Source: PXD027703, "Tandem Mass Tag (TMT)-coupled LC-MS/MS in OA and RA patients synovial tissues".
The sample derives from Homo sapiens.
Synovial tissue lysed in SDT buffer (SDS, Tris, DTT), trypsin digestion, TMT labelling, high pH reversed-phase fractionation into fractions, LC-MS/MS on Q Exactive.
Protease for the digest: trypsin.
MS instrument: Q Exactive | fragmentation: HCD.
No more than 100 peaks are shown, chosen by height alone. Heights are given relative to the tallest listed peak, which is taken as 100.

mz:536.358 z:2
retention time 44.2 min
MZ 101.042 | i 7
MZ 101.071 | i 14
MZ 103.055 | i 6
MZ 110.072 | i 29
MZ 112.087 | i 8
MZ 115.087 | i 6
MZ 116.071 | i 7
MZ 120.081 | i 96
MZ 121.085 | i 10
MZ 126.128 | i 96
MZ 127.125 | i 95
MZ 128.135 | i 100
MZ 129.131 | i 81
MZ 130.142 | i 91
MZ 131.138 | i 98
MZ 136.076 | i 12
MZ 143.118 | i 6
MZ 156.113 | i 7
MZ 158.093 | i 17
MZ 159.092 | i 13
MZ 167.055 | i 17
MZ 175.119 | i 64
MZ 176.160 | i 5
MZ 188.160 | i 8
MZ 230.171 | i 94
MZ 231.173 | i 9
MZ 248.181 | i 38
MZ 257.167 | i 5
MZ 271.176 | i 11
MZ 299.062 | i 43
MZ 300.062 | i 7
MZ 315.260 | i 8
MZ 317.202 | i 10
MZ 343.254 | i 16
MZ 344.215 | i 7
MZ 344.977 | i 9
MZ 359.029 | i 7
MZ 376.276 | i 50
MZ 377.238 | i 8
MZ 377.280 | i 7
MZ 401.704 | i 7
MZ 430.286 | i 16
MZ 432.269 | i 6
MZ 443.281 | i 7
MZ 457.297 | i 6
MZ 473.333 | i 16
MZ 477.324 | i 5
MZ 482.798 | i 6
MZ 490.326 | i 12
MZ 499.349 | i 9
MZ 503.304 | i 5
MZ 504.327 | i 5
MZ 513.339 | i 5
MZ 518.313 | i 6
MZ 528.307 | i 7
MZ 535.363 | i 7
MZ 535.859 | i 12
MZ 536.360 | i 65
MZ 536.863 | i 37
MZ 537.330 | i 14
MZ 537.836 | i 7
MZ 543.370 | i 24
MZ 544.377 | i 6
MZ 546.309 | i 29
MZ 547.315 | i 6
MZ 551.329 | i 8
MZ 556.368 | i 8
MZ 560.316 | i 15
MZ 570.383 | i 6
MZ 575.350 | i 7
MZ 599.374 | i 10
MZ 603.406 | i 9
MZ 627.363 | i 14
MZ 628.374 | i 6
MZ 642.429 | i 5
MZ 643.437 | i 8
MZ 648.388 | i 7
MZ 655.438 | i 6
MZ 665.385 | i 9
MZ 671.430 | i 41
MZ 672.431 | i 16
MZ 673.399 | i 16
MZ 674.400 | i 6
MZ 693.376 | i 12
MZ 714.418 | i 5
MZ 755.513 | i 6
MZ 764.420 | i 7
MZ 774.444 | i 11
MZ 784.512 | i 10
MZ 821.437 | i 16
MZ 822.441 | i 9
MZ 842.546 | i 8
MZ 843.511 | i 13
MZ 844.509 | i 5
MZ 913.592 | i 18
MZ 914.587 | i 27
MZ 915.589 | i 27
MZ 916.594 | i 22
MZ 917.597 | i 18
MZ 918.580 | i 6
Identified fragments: Imm-Q at 101.071, Imm-R-NH3 at 112.087, reporter at 126.128, reporter at 127.125, reporter at 128.135, reporter at 129.131, reporter at 130.142, reporter at 131.138, y1-NH3 at 158.093, y1 at 175.119, tag ion at 230.171, tag ion isotope at 231.173, y2-NH3 at 271.176, b1 at 317.202, b2 at 430.286, precursor++ at 536.360, precursor++ isotope at 536.863, b3 at 543.370, b3 isotope at 544.377, y5 at 642.429, a4 at 643.437, b4 at 671.430, b4 isotope at 672.431, y6 at 755.513, b5 at 784.512
ID: [TMT6plex]-SLLQILR (0.99)
PTMs: a TMT 6/10/11-plex tag on the N-terminus
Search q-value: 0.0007
Protein: Low-density lipoprotein receptor-related protein 10 (LRP10, Q7Z4F1)
Protein's organism: Homo sapiens
Measured neutral mass: 1070.701 Da